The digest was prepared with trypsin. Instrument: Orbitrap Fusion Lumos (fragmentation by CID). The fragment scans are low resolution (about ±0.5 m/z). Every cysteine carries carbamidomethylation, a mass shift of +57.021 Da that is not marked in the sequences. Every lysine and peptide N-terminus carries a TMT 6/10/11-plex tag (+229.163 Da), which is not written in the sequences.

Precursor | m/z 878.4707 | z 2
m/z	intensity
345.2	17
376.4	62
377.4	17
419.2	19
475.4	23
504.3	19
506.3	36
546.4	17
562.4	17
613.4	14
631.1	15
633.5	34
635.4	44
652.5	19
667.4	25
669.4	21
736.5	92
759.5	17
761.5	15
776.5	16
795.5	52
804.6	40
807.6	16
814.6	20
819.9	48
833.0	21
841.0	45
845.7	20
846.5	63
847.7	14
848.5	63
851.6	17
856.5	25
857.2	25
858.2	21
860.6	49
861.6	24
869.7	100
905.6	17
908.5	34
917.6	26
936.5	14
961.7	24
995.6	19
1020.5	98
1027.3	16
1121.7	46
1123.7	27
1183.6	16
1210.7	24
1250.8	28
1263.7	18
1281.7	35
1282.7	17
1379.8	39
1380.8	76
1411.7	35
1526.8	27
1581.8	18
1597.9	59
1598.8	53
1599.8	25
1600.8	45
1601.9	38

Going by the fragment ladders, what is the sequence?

Given a precursor m/z of 878.4707 and a charge of 2+, the neutral mass equals 1754.927 Da.

y series, reading in from the C-terminus, initial value water plus a proton (19.018):
y1 376.4: +357.4 = K(+229.16)
y2 475.4: +99.0 = V
y3 546.4: +71.0 = A
y4 633.5: +87.1 = S
y5 761.5: +128.0 = Q
y6 848.5: +87.0 = S
y7 961.7: +113.2 = L/I
y8 1121.7: +160.0 = C(+57.02)
y9 1250.8: +129.1 = E
y10 1379.8: +129.0 = E
MH+ exceeds the last y ion by 376.1, corresponding to F with the terminal +229.16

b ions, from the N-terminus, starting at a proton (1.007):
b2 506.3: +505.3 = a gap, perhaps E + F, or E + M(+15.99), or L/I + Y, after taking off the terminal +229.16
b3 635.4: +129.1 = E
b4 795.5: +160.1 = C(+57.02)
b5 908.5: +113.0 = L/I
b6 995.6: +87.1 = S
b7 1123.7: +128.1 = Q
b8 1210.7: +87.0 = S
b9 1281.7: +71.0 = A
b10 1380.8: +99.1 = V
From: last b ion; to: whole peptide (MH+ - H2O); difference: 357.1 = K(+229.16)

The match is the peptide FEECISQSAVK. Its calculated mass is 1754.928 Da. The ladders do not distinguish L from I.

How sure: 99%
Peak labels:
376.4	y_1
475.4	y_2
546.4	y_3
633.5	y_4
761.5	y_5
848.5	y_6
961.7	y_7
1121.7	y_8
1250.8	y_9
1379.8	y_10
506.3	b_2
635.4	b_3
795.5	b_4
908.5	b_5
995.6	b_6
1123.7	b_7
1210.7	b_8
1281.7	b_9
1380.8	b_10
1263.7	b_9-H2O
869.7	precursor-H2O++
1282.7	b_9 isotope